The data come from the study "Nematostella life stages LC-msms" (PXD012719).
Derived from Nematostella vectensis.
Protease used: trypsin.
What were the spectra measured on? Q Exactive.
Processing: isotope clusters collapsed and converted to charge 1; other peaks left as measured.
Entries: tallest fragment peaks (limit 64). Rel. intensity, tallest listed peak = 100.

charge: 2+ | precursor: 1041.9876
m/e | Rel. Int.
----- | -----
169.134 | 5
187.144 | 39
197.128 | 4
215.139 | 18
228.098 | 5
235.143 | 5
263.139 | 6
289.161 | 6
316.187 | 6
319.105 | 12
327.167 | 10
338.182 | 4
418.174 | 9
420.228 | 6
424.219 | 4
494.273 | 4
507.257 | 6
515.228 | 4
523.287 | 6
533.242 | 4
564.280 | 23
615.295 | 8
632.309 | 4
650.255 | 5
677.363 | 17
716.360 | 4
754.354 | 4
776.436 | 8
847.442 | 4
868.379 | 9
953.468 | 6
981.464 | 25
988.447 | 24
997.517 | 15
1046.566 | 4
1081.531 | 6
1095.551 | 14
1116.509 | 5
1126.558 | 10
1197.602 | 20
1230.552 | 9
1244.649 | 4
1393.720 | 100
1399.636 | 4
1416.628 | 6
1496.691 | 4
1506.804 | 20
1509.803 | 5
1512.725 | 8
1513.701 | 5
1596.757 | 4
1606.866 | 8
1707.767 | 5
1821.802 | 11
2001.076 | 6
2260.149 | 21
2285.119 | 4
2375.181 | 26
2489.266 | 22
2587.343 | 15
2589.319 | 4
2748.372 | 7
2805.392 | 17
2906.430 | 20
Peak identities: {"235.143": "a2", "263.139": "b2", "289.161": "y2", "650.255": "y5", "988.447": "y8", "1116.509": "y9", "1230.552": "y10", "1416.628": "y11"}
Hits:
1. VYIGSFWNQPLQMDDNR, 90%
Modifications: none; Error: -1.1 ppm; Share of listed intensity explained: 9%; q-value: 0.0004; Species: Nematostella vectensis; Observed mass: 2081.961 Da; Stretches of unproven order: V1-Y2, I3-F6, P10-Q12, M13-D15, N16-R17